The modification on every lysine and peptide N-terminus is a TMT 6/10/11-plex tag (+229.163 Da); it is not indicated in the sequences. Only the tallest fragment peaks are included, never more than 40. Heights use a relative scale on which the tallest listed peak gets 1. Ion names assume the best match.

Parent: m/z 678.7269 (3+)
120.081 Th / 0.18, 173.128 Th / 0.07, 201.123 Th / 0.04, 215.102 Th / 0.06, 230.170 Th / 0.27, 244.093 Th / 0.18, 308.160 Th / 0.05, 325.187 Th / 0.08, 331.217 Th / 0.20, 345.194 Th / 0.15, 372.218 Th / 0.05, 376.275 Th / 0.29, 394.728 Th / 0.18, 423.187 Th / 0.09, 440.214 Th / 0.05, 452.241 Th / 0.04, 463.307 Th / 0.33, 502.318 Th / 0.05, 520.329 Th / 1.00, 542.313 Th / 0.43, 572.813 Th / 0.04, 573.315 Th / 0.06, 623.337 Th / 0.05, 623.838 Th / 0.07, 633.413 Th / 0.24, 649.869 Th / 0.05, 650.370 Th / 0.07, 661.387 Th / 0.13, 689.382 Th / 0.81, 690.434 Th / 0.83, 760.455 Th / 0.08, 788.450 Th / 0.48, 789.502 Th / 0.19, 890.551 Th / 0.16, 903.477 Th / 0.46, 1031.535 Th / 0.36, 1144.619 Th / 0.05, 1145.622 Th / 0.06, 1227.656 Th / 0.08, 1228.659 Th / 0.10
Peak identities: 376.28 = y1; 463.31 = y2; 520.33 = y3; 633.41 = y4; 690.43 = y5; 789.50 = y6; 890.55 = y7; 502.32 = y8 2+; 331.22 = b1; 542.31 = b3; 689.38 = b4; 788.45 = b5; 903.48 = b6; 1031.54 = b7; 1144.62 = b8; 1227.66 = b9-H2O; 661.39 = a4; 760.46 = a5; 173.13 = int(TV-CO); 201.12 = int(TV); 215.10 = int(VD); 244.09 = int(DQ); 120.08 = Imm-F; 230.17 = whole tag; 1145.62 = b8 isotope; 1228.66 = b9-H2O isotope
Putative peptide: TPNFVDQLTVGLGSK
Confidence in the match: very high
Molecular formula: C86[13C]8H154N20[15N]2O27
Calculated monoisotopic mass: 2033.1563 Da
Precursor error: +1.3 ppm
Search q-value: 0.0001
Measured neutral mass: 2033.159 Da

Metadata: Sample species: Drosophila melanogaster. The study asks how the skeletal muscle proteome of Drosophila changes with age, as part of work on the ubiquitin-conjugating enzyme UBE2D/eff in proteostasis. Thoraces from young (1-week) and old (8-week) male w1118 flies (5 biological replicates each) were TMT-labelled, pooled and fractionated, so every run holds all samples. Conditions of this sample: run type: fraction series; strain: w1118; material: thorax (skeletal muscle), male; mixed conditions: age 1 week and 8 weeks; fraction: 6. The digest was prepared with trypsin. Fragmentation: HCD; instrument: Orbitrap Fusion.